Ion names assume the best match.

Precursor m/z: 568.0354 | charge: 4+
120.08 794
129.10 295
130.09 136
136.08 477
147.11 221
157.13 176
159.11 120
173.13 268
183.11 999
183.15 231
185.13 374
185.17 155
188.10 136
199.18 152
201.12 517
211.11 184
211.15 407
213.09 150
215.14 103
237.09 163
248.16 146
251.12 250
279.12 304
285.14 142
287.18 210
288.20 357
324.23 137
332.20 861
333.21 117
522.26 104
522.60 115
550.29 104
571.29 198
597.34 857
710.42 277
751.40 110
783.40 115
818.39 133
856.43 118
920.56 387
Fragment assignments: [(120.08, "Imm-F"), (129.10, "y1-H2O"), (130.09, "y1-NH3"), (147.11, "y1"), (201.12, "a2"), (211.11, "b2-H2O"), (248.16, "y2"), (522.26, "y13(3+)"), (522.60, "y13(3+) 13C"), (571.29, "y14(3+)"), (856.43, "y14(2+)")]
Call: EVETVFHEFGHALQHM(+15.99)LTK (tentative)

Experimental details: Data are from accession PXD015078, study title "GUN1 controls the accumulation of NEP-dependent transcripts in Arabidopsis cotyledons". Biological source: Arabidopsis thaliana. Recorded for this sample: strain: Col-0; genotype: wild type; material: seedlings (cotyledons); treatment: lincomycin; time: 6 days after sowing; extract: soluble protein fraction. The peptides result from digestion with trypsin. Instrument of acquisition: Q Exactive.